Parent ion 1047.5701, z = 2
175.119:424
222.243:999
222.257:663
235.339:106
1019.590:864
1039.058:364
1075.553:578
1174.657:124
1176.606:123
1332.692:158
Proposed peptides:
1. RKAEQYLADSGIPYTIIR: 60%
2. none of these: 40%
Observed mass: 2093.126 Da
Assigned peaks:
175.119:424 "y1"
222.243:999 "?"
222.257:663 "?"
235.339:106 "?"
1019.590:864 "y9"
1039.058:364 "prec-NH3(2+)"
1075.553:578 "b9"
1174.657:124 "?"
1176.606:123 "?"
1332.692:158 "b12"

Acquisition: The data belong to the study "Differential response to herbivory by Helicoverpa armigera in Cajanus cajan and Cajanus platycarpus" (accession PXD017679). Organism(s): Cajanus cajan. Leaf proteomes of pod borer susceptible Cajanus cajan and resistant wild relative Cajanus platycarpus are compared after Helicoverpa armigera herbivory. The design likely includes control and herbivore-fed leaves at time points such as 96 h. Sample details: material: leaf. Proteins were digested with trypsin. Recorded on Q Exactive HF.